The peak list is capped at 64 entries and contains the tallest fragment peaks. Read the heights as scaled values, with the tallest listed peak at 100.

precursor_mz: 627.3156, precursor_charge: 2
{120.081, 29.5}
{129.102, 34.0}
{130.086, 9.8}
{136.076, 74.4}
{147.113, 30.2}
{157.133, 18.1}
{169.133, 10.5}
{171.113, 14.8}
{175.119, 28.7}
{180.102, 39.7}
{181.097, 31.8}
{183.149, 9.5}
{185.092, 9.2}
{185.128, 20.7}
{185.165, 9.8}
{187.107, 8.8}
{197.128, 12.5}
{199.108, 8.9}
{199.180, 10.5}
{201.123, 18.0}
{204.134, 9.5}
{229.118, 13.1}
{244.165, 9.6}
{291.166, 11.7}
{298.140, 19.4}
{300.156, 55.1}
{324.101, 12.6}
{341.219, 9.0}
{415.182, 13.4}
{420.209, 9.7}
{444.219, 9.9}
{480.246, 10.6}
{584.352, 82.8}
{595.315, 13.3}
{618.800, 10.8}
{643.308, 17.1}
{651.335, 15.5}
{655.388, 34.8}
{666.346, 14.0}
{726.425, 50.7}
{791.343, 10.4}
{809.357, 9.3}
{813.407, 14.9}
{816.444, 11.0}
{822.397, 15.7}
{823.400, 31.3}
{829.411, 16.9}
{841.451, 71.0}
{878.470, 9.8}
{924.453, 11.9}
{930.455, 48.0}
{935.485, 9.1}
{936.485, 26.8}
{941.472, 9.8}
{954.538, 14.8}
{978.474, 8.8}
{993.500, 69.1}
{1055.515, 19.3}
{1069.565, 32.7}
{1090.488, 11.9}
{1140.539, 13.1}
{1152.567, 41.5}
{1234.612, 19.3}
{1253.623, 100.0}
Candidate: TPNQFFVESGK
Conf.: 0.90
Competing matches: n/a
PTMs: none
Theoretical neutral mass: 1252.6088 Da
Precursor error: +6.3 ppm
Share of listed intensity explained: 29%
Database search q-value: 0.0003
Precursor neutral mass: 1252.617 Da
Fragment annotation: [(147.11, "y1 +K"), (204.13, "y2 +G"), (291.17, "y3 +S"), (420.21, "y4 +E"), (666.35, "y6 +FV"), (813.41, "y7 +F"), (941.47, "y8 +Q"), (1055.52, "y9 +N"), (1152.57, "y10 +P"), (199.11, "b2 +TP"), (129.10, "y1-H2O"), (130.09, "y1-NH3"), (187.11, "y2-NH3"), (924.45, "y8-NH3"), (181.10, "b2-H2O"), (1090.49, "b10-NH3"), (171.11, "a2"), (618.80, "precursor-NH3 2+"), (1253.62, "precursor"), (120.08, "imm(F)")]

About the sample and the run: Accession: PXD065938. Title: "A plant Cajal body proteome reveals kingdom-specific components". In terms of species, the sample is from Nicotiana benthamiana. Enzyme: trypsin. Fragment m/z values are singly charged equivalents where a charge could be assigned, and as recorded otherwise.